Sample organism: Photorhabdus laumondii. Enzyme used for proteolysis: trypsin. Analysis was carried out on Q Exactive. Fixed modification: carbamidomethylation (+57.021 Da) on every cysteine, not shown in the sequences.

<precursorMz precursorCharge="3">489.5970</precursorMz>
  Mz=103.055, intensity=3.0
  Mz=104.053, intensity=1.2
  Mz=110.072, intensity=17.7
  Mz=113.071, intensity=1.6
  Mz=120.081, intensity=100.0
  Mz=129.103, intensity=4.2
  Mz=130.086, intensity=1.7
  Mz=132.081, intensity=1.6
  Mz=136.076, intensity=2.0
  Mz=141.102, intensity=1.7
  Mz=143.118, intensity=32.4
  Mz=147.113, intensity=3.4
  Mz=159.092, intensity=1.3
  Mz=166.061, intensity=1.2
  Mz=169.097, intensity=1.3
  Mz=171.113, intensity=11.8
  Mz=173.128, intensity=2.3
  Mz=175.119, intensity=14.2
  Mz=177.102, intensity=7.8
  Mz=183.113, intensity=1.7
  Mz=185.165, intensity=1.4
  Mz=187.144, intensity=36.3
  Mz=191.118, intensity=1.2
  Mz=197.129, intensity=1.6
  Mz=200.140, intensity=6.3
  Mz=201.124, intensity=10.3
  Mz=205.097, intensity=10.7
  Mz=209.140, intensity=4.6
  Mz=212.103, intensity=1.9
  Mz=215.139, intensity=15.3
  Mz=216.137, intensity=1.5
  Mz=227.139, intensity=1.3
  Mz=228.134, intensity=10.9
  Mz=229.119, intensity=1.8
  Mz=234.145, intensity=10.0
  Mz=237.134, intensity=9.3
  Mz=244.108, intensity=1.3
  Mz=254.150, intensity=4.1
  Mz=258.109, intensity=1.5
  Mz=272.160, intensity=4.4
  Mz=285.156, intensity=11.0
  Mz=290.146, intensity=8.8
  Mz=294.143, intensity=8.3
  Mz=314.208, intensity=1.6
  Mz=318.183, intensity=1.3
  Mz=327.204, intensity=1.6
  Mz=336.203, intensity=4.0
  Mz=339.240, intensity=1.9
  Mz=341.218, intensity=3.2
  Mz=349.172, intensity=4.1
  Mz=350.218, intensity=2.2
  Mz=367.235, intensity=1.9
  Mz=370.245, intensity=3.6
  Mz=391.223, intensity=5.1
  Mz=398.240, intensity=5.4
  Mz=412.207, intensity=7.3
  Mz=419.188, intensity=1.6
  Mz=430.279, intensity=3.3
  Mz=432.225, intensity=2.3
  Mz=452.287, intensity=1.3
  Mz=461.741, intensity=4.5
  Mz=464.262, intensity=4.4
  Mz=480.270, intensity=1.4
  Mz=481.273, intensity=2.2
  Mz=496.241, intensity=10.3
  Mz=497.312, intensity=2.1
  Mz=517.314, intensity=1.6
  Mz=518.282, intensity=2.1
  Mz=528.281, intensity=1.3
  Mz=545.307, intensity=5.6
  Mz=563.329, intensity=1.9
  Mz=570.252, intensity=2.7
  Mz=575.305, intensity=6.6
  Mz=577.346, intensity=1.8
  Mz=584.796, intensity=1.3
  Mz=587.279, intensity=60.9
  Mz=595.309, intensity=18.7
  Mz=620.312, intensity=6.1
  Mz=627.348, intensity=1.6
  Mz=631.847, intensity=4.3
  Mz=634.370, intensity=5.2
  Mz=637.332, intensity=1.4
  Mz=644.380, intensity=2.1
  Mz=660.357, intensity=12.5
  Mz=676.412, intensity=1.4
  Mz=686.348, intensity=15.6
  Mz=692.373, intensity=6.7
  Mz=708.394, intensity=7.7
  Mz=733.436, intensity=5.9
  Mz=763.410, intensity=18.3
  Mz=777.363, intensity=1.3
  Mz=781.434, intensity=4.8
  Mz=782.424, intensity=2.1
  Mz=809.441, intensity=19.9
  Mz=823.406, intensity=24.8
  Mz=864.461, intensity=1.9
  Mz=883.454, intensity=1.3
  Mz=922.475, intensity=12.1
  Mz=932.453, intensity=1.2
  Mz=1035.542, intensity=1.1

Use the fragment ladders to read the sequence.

The precursor ion (m/z 489.5970, charge 3+) has a neutral mass of 1465.769 Da.

y ladder as read from the C-terminus, with water plus a proton (19.018) as the base:
y1 175.119: +156.101 = R
y2 290.146: +115.027 = D
y3 419.188: +129.042 = E
y5 587.279: +168.091 = perhaps A + P (order unknown)
y6 686.348: +99.069 = V
y7 823.406: +137.058 = H
y8 922.475: +99.069 = V
From the last y ion to the whole peptide (MH+): 544.30 = a stretch that the mass alone does not identify

b-ion ladder, read starting at the N-terminus, from a single proton (1.007):
b2 205.097: +204.090 = perhaps F + G (order unknown)
b3 318.183: +113.086 = L/I
b4 432.225: +114.042 = N
b5 545.307: +113.082 = L/I
b6 644.380: +99.073 = V
b7 781.434: +137.054 = H

These steps get as far as {204.090}LNLVHV{168.091}EDR, leaving the gaps open. L = Leu or Ile.

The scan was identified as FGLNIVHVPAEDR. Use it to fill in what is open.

- FG: calculated 204.090, observed 204.090
- PA: calculated 168.090, observed 168.091
The peptide's calculated mass is 1465.768 Da.

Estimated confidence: high, 99%
Annotation:
120.081 → imm(F)
587.279 → y5
823.406 → y7
110.072 → imm(H)
686.348 → y6
175.119 → y1
660.357 → y12++
922.475 → y8
285.156 → internal GLN
228.134 → internal LN
205.097 → b2
237.134 → internal VH
290.146 → y2
294.143 → y5++
177.102 → a2
412.207 → y7++
575.305 → y10++
200.140 → internal LN-CO
545.307 → b5
398.240 → internal GLNI
391.223 → b7++
781.434 → b7
209.140 → internal VH-CO
461.741 → y8++
464.262 → internal NIVH
631.847 → y11++
336.203 → internal VHV
341.218 → internal LNI
570.252 → y5-NH3
432.225 → b4
350.218 → internal IVH
644.380 → b6
782.424 → b7 M+1
518.282 → y9++
141.102 → internal PA-CO
197.129 → internal VP
627.348 → b6-NH3
517.314 → a5
419.188 → y3
327.204 → internal NIV
318.183 → b3
169.097 → internal PA
528.281 → b5-NH3
Looks chimeric with: GITLVFDSK, charge 2, m/z 490.28; its peaks: y1 147.113, b2 171.113, y2 234.145, b3 272.160, y3 349.172, y4 496.241, y5 595.309, y6 708.394, y7 809.441